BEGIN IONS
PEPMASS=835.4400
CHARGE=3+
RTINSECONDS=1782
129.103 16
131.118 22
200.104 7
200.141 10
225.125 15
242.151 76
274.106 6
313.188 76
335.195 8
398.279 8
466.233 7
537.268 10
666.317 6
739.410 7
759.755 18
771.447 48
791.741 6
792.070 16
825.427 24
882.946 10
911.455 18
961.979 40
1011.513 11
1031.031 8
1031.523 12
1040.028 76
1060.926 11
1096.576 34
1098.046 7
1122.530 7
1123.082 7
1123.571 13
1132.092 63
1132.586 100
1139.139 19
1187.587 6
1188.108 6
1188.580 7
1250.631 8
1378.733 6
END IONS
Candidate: IQAIGVTGN(deam)GDVKKDDILEAMSTK
Posterior probability: 0.98
Intensity explained: 79% | Residues the ladder does not order: I1-Q2, G10-D11, D15-L18, S22-K24
Identified fragments:
* 129.103 = y1-H2O
* 200.104 = int. QA
* 225.125 = b2-NH3
* 242.151 = b2
* 274.106 = int. TGN(deam)
* 313.188 = b3
* 335.195 = y3
* 466.233 = y4
* 537.268 = y5
* 666.317 = y6
* 739.410 = y13++
* 825.427 = y15++
* 882.946 = y16++
* 911.455 = y17++
* 961.979 = y18++
* 1011.513 = y19++
* 1031.031 = y20-H2O++
* 1031.523 = y20-NH3++
* 1040.028 = y20++
* 1096.576 = y21++
* 1122.530 = y10
* 1123.082 = y22-H2O++
* 1123.571 = y22-NH3++
* 1132.092 = y22++
* 1132.586 = y22++ 13C
* 1187.587 = y23-NH3++
* 1250.631 = y11
* 1378.733 = y12

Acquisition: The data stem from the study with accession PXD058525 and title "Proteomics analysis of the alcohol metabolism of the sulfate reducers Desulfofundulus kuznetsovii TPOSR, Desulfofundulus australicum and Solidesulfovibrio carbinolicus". Conditions of this sample: material: cells; genotype: wild type; treatment: electron donor: methanol; dose: 20 mM; medium: sulfate basal medium with cobalt and vitamin B12; time: mid-exponential phase. The protease here was trypsin. Fragmentation by HCD; spectra measured on Orbitrap Exploris 480.